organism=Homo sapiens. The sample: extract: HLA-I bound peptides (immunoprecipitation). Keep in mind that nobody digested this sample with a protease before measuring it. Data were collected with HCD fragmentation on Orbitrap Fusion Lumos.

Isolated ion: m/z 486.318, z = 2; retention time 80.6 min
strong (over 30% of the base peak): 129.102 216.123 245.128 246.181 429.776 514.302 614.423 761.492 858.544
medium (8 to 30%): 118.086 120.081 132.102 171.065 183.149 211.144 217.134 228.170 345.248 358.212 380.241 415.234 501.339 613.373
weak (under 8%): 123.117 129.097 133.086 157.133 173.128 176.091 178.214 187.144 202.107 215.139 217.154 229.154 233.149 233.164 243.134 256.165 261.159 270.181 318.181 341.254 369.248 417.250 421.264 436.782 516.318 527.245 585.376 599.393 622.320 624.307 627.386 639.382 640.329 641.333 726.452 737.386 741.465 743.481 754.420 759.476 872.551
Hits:
1. IPFIGVVKV	near certain, 99%
Elemental formula: C49H82N10O10; Matched intensity: 70%; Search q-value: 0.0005; Source protein: Phosphofurin acidic cluster sorting protein 1 (PACS1, Q6VY07); Residues: 746-754; Neutral mass: 970.621 Da; Order not fixed by the main ion series: G5-V6
Assigned peaks: y1 = 118.086, imm F = 120.081, a2 = 183.149, b2 = 211.144, int. PF-CO = 217.134, y2-H2O = 228.170, y2-NH3 = 229.154, int. FI-CO = 233.164, int. PF = 245.128, y2 = 246.181, int. GVV = 256.165, int. FI = 261.159, int. IGV = 270.181, int. FIG = 318.181, y3 = 345.248, b3 = 358.212, int. IGVV = 369.248, int. PFIG = 415.234, int. FIGV = 417.250, y8-NH3++ = 421.264, y8++ = 429.776, y5 = 501.339, int. PFIGV = 514.302, a6 = 599.393, int. PFIGVV = 613.373, y6 = 614.423, b6 = 627.386, b7 = 726.452, y7 = 761.492, y8 = 858.544